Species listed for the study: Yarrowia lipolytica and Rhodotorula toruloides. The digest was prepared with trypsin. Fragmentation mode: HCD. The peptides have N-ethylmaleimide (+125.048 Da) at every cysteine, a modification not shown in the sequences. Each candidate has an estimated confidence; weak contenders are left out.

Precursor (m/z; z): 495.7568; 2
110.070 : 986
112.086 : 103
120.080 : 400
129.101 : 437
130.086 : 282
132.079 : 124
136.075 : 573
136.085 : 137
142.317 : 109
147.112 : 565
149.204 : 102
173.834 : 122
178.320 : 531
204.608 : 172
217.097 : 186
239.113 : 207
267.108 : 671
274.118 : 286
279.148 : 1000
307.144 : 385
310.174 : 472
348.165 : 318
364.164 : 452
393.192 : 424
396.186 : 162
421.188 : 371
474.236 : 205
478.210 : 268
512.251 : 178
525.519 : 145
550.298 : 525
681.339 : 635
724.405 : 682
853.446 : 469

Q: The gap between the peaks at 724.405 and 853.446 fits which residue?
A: Observed 129.041, residue mass 129.043, matched to glutamate (E).

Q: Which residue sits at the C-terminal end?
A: Lysine (K).

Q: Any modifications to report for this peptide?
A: No modification to report.

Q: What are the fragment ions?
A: 147.112: y1 +K | 310.174: y2 +Y | 512.251: y4 +AM | 724.405: y6 +VL | 853.446: y7 +E | 267.108: b2 +HE | 550.298: b5 +VLA | 681.339: b6 +M | 129.101: y1-H2O | 130.086: y1-NH3 | 348.165: b3-H2O | 239.113: a2 | 110.070: H immonium | 136.075: Y immonium

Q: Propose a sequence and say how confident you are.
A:
  HEVLAMYK, 99%

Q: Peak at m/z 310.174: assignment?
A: It is y2 at m/z 310.174: the last 2 residues (YK), charge 1+.

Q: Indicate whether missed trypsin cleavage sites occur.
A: None present.